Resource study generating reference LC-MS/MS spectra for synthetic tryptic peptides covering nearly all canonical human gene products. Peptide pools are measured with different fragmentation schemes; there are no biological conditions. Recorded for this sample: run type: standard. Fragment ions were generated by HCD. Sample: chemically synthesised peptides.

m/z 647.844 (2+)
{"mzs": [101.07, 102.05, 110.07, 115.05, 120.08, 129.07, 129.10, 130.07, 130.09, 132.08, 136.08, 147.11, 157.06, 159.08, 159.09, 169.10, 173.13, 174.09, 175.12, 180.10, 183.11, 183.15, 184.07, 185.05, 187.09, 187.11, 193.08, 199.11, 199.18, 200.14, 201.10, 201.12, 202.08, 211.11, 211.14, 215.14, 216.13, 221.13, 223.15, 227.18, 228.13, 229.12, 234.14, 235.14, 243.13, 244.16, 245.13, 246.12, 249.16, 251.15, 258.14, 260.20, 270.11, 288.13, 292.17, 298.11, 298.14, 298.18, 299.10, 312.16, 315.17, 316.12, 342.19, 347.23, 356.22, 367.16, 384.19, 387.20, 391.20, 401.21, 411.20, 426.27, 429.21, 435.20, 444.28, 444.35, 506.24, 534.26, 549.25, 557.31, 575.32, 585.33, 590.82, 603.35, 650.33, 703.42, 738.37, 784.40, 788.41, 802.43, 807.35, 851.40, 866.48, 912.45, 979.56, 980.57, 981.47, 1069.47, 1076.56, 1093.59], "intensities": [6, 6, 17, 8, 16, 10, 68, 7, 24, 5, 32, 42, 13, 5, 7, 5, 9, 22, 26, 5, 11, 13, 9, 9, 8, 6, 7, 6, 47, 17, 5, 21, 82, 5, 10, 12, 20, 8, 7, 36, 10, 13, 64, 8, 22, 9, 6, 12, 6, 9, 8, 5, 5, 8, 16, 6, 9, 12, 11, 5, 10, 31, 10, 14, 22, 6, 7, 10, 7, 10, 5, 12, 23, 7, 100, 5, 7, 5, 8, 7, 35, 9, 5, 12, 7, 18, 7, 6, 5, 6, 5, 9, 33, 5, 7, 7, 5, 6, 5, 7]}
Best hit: NSNIYKMPLSK
Conf.: almost certain
Molecular formula: C57H95N15O17S
Calculated mass: 1293.6751 Da
Matched intensity: 60%
Bonds covered: 10 of 10
Matched peaks:
129.10	y1-H2O
130.09	y1-NH3
136.08	imm Y
147.11	y1
173.13	LS-CO internal
174.09	a2
183.11	LS-H2O internal
183.15	PL-CO internal
184.07	b2-H2O
185.05	b2-NH3
200.14	NI-CO internal
201.12	LS internal
202.08	b2
211.14	PL internal
216.13	y2-H2O
228.13	NI internal
234.14	y2
288.13	a3
292.17	YK internal
298.11	b3-H2O
298.18	PLS internal
299.10	b3-NH3
316.12	b3
342.19	MPL internal
347.23	y3
391.20	NIY internal
401.21	a4
411.20	b4-H2O
426.27	y4-H2O
429.21	b4
444.28	y4
557.31	y5-H2O
575.32	y5
590.82	y10^2
703.42	y6
851.40	b7
866.48	y7
979.56	y8
980.57	y8 iso1